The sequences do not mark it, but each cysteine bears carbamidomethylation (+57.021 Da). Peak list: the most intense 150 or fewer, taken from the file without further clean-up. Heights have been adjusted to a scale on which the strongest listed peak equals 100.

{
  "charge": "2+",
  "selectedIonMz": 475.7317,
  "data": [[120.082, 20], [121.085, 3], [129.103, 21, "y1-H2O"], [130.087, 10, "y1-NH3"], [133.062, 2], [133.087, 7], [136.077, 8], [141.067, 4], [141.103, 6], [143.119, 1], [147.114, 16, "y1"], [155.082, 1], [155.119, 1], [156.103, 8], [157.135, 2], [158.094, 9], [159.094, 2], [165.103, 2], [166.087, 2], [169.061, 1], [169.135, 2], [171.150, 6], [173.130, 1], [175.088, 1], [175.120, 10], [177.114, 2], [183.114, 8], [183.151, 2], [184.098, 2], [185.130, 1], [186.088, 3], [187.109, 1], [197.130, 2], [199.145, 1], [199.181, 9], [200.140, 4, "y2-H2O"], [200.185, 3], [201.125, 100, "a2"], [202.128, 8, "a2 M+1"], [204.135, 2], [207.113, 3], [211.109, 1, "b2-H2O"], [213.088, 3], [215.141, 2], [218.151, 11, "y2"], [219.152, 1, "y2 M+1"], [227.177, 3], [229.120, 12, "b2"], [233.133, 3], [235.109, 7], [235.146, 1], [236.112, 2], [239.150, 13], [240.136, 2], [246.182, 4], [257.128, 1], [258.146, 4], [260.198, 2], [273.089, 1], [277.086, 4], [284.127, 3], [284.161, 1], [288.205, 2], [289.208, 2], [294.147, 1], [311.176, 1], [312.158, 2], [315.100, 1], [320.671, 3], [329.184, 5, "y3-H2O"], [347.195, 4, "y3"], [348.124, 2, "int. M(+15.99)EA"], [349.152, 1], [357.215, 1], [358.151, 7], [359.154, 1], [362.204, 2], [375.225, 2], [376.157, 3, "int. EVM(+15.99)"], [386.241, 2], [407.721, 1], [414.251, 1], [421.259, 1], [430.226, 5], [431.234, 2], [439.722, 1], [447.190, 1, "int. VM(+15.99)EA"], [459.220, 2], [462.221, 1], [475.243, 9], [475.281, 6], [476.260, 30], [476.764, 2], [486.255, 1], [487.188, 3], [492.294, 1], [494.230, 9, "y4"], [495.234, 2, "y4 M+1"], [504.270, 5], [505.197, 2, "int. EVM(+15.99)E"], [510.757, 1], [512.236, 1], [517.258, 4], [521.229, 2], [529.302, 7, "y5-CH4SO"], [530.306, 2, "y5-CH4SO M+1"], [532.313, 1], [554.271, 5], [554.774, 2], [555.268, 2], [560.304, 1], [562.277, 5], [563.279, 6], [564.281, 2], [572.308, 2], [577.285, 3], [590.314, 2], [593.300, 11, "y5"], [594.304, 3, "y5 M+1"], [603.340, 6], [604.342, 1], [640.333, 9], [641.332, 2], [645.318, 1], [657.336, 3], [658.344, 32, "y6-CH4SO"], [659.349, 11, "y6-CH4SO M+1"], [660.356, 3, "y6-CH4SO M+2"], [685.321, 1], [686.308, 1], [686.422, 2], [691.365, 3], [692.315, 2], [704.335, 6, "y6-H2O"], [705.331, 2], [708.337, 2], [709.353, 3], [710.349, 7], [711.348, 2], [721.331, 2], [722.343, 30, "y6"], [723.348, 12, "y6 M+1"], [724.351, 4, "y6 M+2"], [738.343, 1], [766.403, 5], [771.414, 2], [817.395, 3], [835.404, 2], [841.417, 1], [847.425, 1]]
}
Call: DIEVM(+15.99)EAK
Posterior probability: 0.99
Modifications: oxidation on M5 | Molecular formula: C39H67N9O16S | Precursor mass error: +6.5 ppm | Precursor neutral mass: 949.449 Da

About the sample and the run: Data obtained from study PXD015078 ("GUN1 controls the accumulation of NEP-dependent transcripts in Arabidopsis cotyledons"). Organism: Arabidopsis thaliana. Recorded for this sample: strain: Col-0; genotype: wild type; material: seedlings (cotyledons); treatment: lincomycin; time: 6 days after sowing; extract: soluble protein fraction. Cleavage enzyme: trypsin. Mass spectrometer: Q Exactive.